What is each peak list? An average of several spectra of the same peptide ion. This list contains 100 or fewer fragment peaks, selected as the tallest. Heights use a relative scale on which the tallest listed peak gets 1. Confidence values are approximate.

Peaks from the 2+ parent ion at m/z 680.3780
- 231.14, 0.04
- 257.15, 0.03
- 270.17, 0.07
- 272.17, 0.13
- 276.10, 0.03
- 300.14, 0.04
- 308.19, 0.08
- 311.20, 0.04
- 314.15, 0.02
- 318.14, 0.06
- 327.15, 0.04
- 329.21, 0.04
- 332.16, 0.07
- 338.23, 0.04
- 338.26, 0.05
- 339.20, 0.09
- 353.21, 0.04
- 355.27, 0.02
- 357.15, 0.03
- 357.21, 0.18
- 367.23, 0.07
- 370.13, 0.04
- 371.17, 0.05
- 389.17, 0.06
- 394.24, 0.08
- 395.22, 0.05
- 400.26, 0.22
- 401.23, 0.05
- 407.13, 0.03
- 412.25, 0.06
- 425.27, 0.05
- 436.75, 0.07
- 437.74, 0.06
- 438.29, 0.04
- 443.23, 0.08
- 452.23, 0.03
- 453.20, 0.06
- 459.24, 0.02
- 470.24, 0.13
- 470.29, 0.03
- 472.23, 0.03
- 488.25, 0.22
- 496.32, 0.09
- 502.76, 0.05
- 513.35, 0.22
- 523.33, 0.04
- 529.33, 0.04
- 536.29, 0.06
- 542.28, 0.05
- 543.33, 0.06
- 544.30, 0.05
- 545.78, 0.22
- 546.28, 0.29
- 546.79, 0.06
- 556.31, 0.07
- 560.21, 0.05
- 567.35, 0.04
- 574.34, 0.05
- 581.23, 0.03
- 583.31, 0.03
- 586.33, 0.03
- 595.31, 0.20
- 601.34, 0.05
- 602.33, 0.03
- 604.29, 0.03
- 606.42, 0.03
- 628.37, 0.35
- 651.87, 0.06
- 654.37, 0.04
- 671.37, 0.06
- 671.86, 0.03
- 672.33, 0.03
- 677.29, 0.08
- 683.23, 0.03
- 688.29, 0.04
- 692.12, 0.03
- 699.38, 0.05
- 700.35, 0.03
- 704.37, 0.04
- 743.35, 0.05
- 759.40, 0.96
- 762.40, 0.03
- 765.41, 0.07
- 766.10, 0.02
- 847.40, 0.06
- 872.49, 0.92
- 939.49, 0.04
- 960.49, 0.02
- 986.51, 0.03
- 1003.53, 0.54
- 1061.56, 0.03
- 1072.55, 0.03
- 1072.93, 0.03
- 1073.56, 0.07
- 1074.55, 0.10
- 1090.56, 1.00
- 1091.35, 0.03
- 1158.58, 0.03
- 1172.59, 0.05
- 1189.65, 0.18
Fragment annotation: 272.17 y2, 400.26 y3, 513.35 y4, 628.37 y5, 759.40 y6, 872.49 y7, 436.75 y7(2+), 1003.53 y8, 1090.56 y9, 545.78 y9(2+), 1189.65 y10, 595.31 y10(2+), 651.87 y11(2+), 270.17 b3, 357.21 b4, 488.25 b5, 601.34 b6, 847.40 b8, 960.49 b9, 496.32 y4-NH3, 986.51 y8-NH3, 1072.55 y9-H2O, 1172.59 y10-NH3, 339.20 b4-H2O, 470.24 b5-H2O, 583.31 b6-H2O, 671.37 p-H2O(2+), 671.86 p-NH3(2+), 314.15 int. SML-H2O, 332.16 int. SML, 546.28 y9(2+)+i, 546.79 y9(2+)+2i, 602.33 b6+i
Sequence: GLVSMLMDLKPR (firm, 99%)
Modified residues: none | Molecular formula: C59H106N16O16S2 | Calculated mass: 1358.7414 Da

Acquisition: The specimen is from Zea mays. Peptides were fragmented with CID.